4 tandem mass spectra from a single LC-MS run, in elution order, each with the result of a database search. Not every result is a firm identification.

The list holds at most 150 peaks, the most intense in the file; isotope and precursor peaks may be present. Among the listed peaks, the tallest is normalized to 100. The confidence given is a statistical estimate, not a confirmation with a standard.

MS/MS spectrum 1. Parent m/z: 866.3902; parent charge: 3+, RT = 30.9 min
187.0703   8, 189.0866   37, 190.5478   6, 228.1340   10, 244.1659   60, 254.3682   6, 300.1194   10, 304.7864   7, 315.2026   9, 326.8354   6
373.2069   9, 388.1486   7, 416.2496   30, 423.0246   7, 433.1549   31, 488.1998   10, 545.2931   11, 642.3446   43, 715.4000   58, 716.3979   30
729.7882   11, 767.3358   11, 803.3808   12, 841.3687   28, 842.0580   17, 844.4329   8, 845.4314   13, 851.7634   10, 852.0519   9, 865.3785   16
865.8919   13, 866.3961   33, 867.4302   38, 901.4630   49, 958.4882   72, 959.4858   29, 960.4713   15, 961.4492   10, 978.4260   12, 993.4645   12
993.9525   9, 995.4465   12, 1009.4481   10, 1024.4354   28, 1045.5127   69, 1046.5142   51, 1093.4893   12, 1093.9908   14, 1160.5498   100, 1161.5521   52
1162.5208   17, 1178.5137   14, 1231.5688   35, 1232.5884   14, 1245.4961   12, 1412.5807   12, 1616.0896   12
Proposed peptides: {"TSEDMADKEK[+43.0058]STADSGGEGLETAPK": "75%", "TSEDMADK[+43.0058]EKSTADSGGEGLETAPK": "15%"}
Protein: Biorientation of chromosomes in cell division protein 1-like 1 (BOD1L1, Q8NFC6)
Peak annotations for the first candidate:
int. AD: 187.0703
b2: 189.0866
y2: 244.1659
b3-H2O: 300.1194
y3: 315.2026
y4: 416.2496
b4: 433.1549
y5: 545.2931
y7: 715.4000
y7 M+1: 716.3979
y8: 844.4329
y9: 901.4630
y10: 958.4882
y10 M+1: 959.4858
y11: 1045.5127
y11 M+1: 1046.5142
y12: 1160.5498
y12 M+1: 1161.5521
b10: 1178.5137
y13: 1231.5688

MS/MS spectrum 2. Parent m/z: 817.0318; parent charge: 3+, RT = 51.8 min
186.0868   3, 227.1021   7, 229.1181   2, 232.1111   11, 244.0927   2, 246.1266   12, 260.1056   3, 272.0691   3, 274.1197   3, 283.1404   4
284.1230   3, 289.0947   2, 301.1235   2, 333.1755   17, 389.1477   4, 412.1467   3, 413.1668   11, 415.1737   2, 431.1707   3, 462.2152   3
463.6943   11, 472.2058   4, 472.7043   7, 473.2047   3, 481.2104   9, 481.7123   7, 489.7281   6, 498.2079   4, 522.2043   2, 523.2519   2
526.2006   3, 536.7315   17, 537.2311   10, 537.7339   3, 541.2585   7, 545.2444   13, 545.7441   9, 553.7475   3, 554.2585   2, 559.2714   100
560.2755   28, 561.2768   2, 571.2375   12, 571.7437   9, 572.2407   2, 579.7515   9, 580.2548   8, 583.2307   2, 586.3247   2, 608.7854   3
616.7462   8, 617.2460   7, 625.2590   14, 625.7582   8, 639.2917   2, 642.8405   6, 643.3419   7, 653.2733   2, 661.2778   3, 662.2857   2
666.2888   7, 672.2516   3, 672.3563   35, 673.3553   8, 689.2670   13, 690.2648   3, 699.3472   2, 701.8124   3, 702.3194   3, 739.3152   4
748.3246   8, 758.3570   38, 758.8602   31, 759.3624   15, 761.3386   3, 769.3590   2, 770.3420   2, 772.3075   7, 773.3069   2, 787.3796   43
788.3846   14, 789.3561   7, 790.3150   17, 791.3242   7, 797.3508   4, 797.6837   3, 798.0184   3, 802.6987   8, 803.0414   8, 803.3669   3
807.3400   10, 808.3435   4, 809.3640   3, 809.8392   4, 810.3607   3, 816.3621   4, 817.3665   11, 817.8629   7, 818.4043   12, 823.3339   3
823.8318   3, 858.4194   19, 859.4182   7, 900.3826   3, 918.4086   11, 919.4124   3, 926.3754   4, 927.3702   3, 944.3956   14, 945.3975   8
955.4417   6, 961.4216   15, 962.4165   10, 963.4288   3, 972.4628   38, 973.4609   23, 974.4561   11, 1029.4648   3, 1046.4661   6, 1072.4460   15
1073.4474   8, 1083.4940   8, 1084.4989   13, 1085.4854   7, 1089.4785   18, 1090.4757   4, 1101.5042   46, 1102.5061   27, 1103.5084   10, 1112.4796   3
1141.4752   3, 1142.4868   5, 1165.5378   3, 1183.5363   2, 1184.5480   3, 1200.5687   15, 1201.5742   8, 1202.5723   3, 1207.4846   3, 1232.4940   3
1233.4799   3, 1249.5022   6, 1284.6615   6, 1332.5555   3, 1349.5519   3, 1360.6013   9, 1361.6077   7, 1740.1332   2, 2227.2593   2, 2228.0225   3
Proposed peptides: {"C[+57.0215]IDHYTK[+43.0058]QC[+57.0215]VENADLPEGEK": "99%"}
Modifications: carbamidomethylation on C1, carbamylation on K7 and carbamidomethylation on C9
Theoretical neutral mass: 2448.0686 Da
Protein: 26S proteasome non-ATPase regulatory subunit 1 (PSMD1, Q99460)
Peak annotations:
int. NA: 186.0868
int. PE: 227.1021
int. ID: 229.1181
int. C[+57.0215]V-CO: 232.1111
int. EN: 244.0927
a2: 246.1266
int. C[+57.0215]V: 260.1056
b2: 274.1197
int. PEG: 284.1230
int. QC[+57.0215]: 289.0947
y3: 333.1755
b3: 389.1477
int. PEGE: 413.1668
y4: 462.2152
b7-H2O^2: 472.2058
b7-NH3^2: 472.7043
b7-NH3^2 M+1: 473.2047
b7^2: 481.2104
b7^2 M+1: 481.7123
a4: 498.2079
b4: 526.2006
b8-NH3^2: 536.7315
b8-NH3^2 M+1: 537.2311
b8-NH3^2 M+2: 537.7339
y5-H2O: 541.2585
b8^2: 545.2444
b8^2 M+1: 545.7441
y5: 559.2714
y5 M+1: 560.2755
y5 M+2: 561.2768
b9-NH3^2: 616.7462
b9-NH3^2 M+1: 617.2460
b9^2: 625.2590
b9^2 M+1: 625.7582
a5: 661.2778
a5 M+1: 662.2857
b10-NH3^2: 666.2888
y6: 672.3563
y6 M+1: 673.3553
b5: 689.2670
b5 M+1: 690.2648
b11^2: 739.3152
y7-H2O: 769.3590
y7-NH3: 770.3420
b6-H2O: 772.3075
b6-H2O M+1: 773.3069
y7: 787.3796
y7 M+1: 788.3846
b6: 790.3150
b6 M+1: 791.3242
b13-NH3^2: 823.3339
b13-NH3^2 M+1: 823.8318
y8: 858.4194
y8 M+1: 859.4182
b7-NH3: 944.3956
b7-NH3 M+1: 945.3975
y9-NH3: 955.4417
b7: 961.4216
b7 M+1: 962.4165
y9: 972.4628
y9 M+1: 973.4609
y9 M+2: 974.4561
b8-NH3: 1072.4460
b8-NH3 M+1: 1073.4474
y10-H2O: 1083.4940
b8: 1089.4785
b8 M+1: 1090.4757
y10: 1101.5042
y10 M+1: 1102.5061
y10 M+2: 1103.5084
y11-NH3: 1183.5363
y11-NH3 M+1: 1184.5480
y11: 1200.5687
y11 M+1: 1201.5742
y11 M+2: 1202.5723
b9-NH3: 1232.4940
b9: 1249.5022
y12: 1360.6013
y12 M+1: 1361.6077

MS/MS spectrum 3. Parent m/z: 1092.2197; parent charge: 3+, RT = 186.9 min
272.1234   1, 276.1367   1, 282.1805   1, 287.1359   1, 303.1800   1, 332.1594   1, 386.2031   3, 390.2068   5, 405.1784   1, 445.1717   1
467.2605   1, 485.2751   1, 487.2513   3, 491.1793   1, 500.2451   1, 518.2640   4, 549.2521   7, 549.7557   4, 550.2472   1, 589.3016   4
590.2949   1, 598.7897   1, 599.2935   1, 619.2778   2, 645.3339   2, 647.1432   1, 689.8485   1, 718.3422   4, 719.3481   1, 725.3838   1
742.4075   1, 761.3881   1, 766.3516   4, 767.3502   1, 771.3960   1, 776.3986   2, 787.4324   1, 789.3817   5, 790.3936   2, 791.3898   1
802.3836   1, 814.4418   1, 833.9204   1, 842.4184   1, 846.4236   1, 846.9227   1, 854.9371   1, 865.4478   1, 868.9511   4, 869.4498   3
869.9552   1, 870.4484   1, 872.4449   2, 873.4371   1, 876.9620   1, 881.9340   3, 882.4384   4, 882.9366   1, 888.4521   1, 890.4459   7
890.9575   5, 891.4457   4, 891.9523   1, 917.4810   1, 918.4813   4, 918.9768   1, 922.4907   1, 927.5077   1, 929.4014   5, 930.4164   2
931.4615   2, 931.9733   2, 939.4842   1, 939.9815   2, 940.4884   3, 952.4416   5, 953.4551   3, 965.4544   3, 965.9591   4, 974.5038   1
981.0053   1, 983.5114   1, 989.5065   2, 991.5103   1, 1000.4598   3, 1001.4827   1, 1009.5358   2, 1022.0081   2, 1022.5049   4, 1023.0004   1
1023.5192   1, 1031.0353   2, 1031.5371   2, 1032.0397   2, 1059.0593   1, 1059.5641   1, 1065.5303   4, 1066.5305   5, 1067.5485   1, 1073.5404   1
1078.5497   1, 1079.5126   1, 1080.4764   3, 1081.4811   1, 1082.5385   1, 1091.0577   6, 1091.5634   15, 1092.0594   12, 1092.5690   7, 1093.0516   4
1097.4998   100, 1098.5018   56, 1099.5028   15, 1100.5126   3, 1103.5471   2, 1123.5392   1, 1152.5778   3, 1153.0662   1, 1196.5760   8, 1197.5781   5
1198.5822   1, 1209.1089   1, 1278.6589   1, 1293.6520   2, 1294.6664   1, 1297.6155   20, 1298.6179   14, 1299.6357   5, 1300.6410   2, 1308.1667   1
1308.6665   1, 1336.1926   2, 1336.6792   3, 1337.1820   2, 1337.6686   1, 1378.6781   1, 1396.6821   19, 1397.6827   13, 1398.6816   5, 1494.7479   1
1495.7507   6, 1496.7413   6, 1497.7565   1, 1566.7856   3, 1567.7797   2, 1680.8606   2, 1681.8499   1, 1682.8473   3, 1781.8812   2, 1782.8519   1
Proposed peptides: {"M[+15.9949]KEIAEAYLGK[+43.0058]TVTNAVVTVPAYFNDSQR": "99%"}
Modifications: oxidation on M1 and carbamylation on K11
Theoretical neutral mass: 3273.6340 Da
Protein: Heat shock cognate 71 kDa protein (HSPA8, P11142)
Peak annotations:
int. AEA: 272.1234
b2: 276.1367
int. TNA: 287.1359
y2: 303.1800
int. PAY: 332.1594
int. VTNA: 386.2031
y3: 390.2068
b3: 405.1784
b4-H2O: 500.2451
b4: 518.2640
y9^2: 549.2521
y9^2 M+1: 549.7557
b5: 589.3016
y10^2: 598.7897
y10^2 M+1: 599.2935
y5: 619.2778
y12-H2O^2: 689.8485
b6: 718.3422
b6 M+1: 719.3481
b7-CH4SO: 725.3838
a7: 761.3881
y6: 766.3516
y6 M+1: 767.3502
b7: 789.3817
b15-NH3^2: 846.4236
b15-NH3^2 M+1: 846.9227
b15^2: 854.9371
b16-NH3^2: 881.9340
y16-H2O^2: 882.4384
y16-H2O^2 M+1: 882.9366
b16^2: 890.4459
y7: 929.4014
b17-NH3^2: 931.4615
b17^2: 939.9815
b17^2 M+1: 940.4884
b8: 952.4416
b18-NH3^2: 981.0053
b18^2: 989.5065
y18^2: 991.5103
y8: 1000.4598
b19-H2O^2: 1031.0353
b19-H2O^2 M+1: 1031.5371
b19-H2O^2 M+2: 1032.0397
b9: 1065.5303
b9 M+1: 1066.5305
y9-NH3: 1080.4764
y9-NH3 M+1: 1081.4811
y9: 1097.4998
y9 M+1: 1098.5018
y9 M+2: 1099.5028
y9 M+3: 1100.5126
y10: 1196.5760
y10 M+1: 1197.5781
y10 M+2: 1198.5822
b11: 1293.6520
b11 M+1: 1294.6664
y11: 1297.6155
y11 M+1: 1298.6179
y12-H2O: 1378.6781
y12: 1396.6821
y12 M+1: 1397.6827
y12 M+2: 1398.6816
y13: 1495.7507
y13 M+1: 1496.7413
y13 M+2: 1497.7565
y14: 1566.7856
y14 M+1: 1567.7797
y16: 1781.8812

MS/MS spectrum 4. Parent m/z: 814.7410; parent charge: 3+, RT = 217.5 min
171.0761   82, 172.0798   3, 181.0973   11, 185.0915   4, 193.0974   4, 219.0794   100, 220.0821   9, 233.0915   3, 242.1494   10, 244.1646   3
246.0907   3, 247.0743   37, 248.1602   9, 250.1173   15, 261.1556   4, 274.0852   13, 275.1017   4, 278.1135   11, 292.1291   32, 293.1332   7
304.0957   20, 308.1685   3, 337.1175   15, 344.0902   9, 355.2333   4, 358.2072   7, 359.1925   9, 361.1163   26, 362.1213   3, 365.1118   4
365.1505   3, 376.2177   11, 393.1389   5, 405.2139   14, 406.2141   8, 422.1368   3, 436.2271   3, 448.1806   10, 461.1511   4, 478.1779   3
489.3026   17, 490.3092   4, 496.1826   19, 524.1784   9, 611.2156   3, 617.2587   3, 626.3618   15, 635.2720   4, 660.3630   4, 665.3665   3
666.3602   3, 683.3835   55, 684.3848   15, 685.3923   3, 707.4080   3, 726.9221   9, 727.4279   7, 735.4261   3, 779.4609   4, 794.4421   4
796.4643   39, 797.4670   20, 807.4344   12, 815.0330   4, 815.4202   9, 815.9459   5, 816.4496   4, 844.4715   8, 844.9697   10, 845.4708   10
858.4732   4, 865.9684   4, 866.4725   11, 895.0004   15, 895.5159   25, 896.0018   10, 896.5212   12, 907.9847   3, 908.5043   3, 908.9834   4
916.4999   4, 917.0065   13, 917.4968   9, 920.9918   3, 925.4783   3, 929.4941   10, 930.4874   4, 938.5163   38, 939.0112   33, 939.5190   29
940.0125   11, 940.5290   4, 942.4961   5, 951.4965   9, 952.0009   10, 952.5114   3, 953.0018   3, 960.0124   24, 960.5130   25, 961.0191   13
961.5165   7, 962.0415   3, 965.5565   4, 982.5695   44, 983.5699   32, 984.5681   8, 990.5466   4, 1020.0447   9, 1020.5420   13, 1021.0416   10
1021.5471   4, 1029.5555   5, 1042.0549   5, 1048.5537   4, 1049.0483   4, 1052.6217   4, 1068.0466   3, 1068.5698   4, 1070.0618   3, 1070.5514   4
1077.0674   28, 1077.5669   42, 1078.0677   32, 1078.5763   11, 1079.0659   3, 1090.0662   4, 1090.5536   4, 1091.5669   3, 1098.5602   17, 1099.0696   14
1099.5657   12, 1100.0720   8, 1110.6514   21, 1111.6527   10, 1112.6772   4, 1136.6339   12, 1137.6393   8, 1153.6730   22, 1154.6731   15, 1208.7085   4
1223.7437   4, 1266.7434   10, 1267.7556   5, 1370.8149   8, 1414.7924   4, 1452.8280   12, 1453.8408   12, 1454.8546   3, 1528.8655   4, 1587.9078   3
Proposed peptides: {"DMGGYSTTTDFIK[+43.0058]SVIGHLQTK": "85%", "[+43.0058]-DMGGYSTTTDFIKSVIGHLQTK": "15%"}
Modifications: carbamylation on K13
Theoretical neutral mass: 2441.1897 Da
Protein: Isocitrate dehydrogenase [NAD] subunit beta, mitochondrial (IDH3B, O43837)
Peak annotations for the first candidate:
a2: 219.0794
a2 M+1: 220.0821
int. LQ: 242.1494
int. MGG: 246.0907
b2: 247.0743
y2: 248.1602
int. GGY: 278.1135
b3: 304.0957
int. IGH: 308.1685
y3-H2O: 358.2072
y3-NH3: 359.1925
b4: 361.1163
b4 M+1: 362.1213
y3: 376.2177
int. GHLQ: 436.2271
y4: 489.3026
y4 M+1: 490.3092
a5: 496.1826
b5: 524.1784
b6: 611.2156
y5: 626.3618
y6-H2O: 665.3665
y6-NH3: 666.3602
y6: 683.3835
y6 M+1: 684.3848
y6 M+2: 685.3923
y12^2: 707.4080
y7: 796.4643
y7 M+1: 797.4670
y15^2: 865.9684
y16-NH3^2: 907.9847
y16^2: 916.4999
y17-NH3^2: 951.4965
y17-NH3^2 M+1: 952.0009
y17^2: 960.0124
y17^2 M+1: 960.5130
y17^2 M+2: 961.0191
y17^2 M+3: 961.5165
y9: 982.5695
y9 M+1: 983.5699
y9 M+2: 984.5681
y19^2: 1070.0618
y20-NH3^2: 1090.0662
y20^2: 1098.5602
y20^2 M+1: 1099.0696
y20^2 M+2: 1099.5657
y20^2 M+3: 1100.0720
y10-NH3: 1136.6339
y10-NH3 M+1: 1137.6393
y10: 1153.6730
y10 M+1: 1154.6731
y11: 1266.7434
y11 M+1: 1267.7556
y13: 1528.8655

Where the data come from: Taxonomy: Homo sapiens. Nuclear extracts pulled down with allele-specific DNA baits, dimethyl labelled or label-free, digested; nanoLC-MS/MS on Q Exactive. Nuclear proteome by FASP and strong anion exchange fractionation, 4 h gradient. Recorded for this sample: strain: LoVo. Protein digestion was performed with trypsin. Tandem mass spectra were obtained by HCD.